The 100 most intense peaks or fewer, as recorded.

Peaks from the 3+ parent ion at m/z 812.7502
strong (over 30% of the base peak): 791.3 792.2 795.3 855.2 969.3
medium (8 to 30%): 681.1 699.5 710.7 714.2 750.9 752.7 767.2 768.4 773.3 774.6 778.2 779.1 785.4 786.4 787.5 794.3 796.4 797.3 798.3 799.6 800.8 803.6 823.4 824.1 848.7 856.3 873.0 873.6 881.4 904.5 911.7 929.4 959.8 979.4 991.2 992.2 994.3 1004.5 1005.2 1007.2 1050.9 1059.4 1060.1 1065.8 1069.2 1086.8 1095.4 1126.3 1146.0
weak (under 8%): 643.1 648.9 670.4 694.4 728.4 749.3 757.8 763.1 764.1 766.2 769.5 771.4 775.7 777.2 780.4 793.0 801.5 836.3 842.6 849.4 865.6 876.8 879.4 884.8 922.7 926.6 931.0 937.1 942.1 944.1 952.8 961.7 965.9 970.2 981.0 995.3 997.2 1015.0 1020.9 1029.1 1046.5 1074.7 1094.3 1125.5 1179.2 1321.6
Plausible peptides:
* KQLLDAVLSFSSDQLPEDMATK	99%
PTMs: none
Precursor neutral mass: 2435.229 Da
Order not fixed by the main ion series: K1-L8, S9-F10, S11-Q14, P16-D18, M19-K22
Explained peaks: [(767.2, "b14^2"), (773.3, "y7-18"), (778.2, "y14^2"), (791.3, "y7"), (792.2, "y7+i"), (823.4, "b15^2"), (881.4, "b8"), (904.5, "y8"), (994.3, "b18^2"), (1321.6, "y12")]

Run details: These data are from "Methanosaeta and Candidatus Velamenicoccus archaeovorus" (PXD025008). Sample conditions: run type: fraction series; organism: Methanosaeta and Candidatus Velamenicoccus archaeovorus (enrichment culture); material: cells; medium: methanogenic medium with limonene as carbon source; extract: 10 000 S pellet (10kS cells); fraction: gel slice 01. Protein cleavage by trypsin. Spectra from LTQ Orbitrap Velos, fragmentation method CID. Expect fragment mass errors of up to 0.5 m/z.